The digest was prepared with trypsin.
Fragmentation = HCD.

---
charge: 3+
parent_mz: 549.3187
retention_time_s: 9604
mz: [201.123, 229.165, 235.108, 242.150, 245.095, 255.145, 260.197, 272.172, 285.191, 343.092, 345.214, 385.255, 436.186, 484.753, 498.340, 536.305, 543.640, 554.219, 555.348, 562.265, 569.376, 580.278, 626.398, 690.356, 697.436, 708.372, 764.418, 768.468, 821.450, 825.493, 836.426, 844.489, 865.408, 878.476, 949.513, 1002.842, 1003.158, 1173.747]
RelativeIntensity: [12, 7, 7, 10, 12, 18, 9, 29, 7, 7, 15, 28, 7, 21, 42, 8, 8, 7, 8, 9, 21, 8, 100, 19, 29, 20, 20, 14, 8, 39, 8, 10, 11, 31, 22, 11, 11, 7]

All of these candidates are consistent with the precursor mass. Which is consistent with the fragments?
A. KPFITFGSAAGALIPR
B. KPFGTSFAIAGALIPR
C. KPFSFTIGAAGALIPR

Choice C (KPFSFTIGAAGALIPR). Matched ions (b and y): 10 for A, 9 for B and 13 for C.

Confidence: 99%
Interpreted peaks:
mz,ion
235.108,int(FS)
242.150,int(IGA)
255.145,y2-NH3
272.172,y2
285.191,y5++
385.255,y3
498.340,y4
543.640,prec-NH3+++
569.376,y5
580.278,int(PFSFT)
626.398,y6
690.356,b6-H2O
697.436,y7
708.372,b6
768.468,y8
821.450,b7
825.493,y9
878.476,b8
949.513,b9